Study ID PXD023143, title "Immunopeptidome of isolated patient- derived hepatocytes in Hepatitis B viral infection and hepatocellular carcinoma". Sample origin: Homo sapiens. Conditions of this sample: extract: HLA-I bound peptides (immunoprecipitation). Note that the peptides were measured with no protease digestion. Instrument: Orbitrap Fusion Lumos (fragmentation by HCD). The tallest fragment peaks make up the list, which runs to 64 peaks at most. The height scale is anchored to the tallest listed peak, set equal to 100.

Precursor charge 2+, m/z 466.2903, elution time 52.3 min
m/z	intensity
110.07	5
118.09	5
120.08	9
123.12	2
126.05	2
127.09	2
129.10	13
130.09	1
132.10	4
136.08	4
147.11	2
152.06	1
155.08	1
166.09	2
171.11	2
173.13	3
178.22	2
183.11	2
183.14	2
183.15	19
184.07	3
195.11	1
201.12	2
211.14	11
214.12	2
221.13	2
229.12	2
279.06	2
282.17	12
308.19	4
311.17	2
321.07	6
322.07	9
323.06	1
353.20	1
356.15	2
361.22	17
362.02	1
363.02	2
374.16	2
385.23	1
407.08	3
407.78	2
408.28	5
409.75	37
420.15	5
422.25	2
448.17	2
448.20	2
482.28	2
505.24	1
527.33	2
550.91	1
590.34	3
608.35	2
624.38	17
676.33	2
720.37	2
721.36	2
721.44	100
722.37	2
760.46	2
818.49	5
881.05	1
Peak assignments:
  132.10 y1
  183.15 a2
  195.11 int PP
  211.14 b2
  308.19 b6-NH3++
  361.22 y7++
  409.75 y8++
  422.25 int PPRA
  527.33 y5
  590.34 int PPRAPA
  624.38 y6
  721.44 y7
  818.49 y8
Possible peptides:
1. LPPPRAPAL	0.99
Mods: none; Elemental formula: C44H74N12O10; Theoretical neutral mass: 930.5651 Da; Intensity explained: 60%; Backbone bonds with an ion: 5 of 8; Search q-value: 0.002; Organism: Homo sapiens; Neutral mass: 930.566 Da; Order not fixed by the main ion series: R5-A8